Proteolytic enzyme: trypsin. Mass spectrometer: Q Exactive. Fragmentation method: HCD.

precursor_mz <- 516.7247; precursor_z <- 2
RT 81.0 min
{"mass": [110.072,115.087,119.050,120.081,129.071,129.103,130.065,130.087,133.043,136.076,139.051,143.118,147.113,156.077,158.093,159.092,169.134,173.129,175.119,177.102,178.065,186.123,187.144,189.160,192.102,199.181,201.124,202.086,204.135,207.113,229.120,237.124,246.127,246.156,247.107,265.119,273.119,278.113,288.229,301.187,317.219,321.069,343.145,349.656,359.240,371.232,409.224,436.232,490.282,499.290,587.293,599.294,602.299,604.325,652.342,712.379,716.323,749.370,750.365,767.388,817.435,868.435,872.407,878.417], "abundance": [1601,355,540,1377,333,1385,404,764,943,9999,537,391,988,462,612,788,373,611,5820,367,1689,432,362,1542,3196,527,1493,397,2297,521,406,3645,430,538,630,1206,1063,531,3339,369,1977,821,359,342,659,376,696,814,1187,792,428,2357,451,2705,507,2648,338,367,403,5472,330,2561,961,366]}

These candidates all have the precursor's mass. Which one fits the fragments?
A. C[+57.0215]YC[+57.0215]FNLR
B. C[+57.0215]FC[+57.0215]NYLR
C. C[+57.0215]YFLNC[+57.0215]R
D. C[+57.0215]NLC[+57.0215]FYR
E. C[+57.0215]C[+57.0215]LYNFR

It's E: C[+57.0215]C[+57.0215]LYNFR. Matched b and y ions: 2 for A, 2 for B, 2 for C, 2 for D and 6 for E.

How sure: very high, 99%
Peak identities:
120.081	imm(F)
133.043	a(1)
136.076	imm(Y)
158.093	y(1)-NH3
175.119	y(1)
321.069	b(2)
436.232	y(3)
599.294	y(4)
712.379	y(5)
872.407	y(6)
Probable second peptide in the scan: YTYNMLAR/2 at m/z 516.25, with y(2) 246.156, b(2) 265.119, y(3) 359.240, y(4) 490.282, y(5) 604.325, y(6) 767.388, y(7) 868.435